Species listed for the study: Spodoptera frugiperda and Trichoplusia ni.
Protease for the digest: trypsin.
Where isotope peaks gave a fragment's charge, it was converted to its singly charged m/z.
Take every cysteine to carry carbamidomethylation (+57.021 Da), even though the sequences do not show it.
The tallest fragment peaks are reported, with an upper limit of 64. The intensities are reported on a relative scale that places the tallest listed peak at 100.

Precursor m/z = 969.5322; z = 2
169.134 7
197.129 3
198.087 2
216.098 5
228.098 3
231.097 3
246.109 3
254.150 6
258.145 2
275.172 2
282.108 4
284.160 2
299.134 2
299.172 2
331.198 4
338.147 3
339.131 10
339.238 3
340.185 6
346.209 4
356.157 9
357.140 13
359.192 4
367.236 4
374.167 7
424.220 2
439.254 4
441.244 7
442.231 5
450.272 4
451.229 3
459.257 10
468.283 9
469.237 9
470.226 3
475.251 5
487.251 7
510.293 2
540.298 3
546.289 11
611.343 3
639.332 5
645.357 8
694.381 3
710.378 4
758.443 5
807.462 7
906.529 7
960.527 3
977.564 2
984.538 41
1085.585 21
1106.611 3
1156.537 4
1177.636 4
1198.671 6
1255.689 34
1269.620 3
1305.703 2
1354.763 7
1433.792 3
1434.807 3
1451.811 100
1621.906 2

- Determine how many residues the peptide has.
  19 residues in total.

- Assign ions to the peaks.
  275.172	y(2) +QK
346.209	y(3) +A
475.251	y(4) +E
546.289	y(5) +A
645.357	y(6) +V
758.443	y(7) +I
984.538	y(9) +PE
1085.585	y(10) +T
1198.671	y(11) +L
1255.689	y(12) +G
1354.763	y(13) +V
1451.811	y(14) +P
1621.906	y(16) +GL
216.098	b(2) +QS
374.167	b(4) +TG
487.251	b(5) +L
258.145	y(2)-NH3
1433.792	y(14)-H2O
198.087	b(2)-H2O
299.134	b(3)-H2O
356.157	b(4)-H2O
357.140	b(4)-NH3
469.237	b(5)-H2O
470.226	b(5)-NH3
459.257	a(5)
960.527	p-H2O++
169.134	PV-CO internal
197.129	PV internal
228.098	STG-H2O internal
246.109	STG internal
254.150	PVG internal
340.185	PEI internal
359.192	STGL internal
367.236	GLPV internal
439.254	PEIV internal
468.283	PVGLT internal
510.293	PEIVA internal
639.332	PEIVAE internal
1434.807	y(14)-H2O 13C

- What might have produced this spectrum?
  QSTGLPVGLTPEIVAEAQK (very high)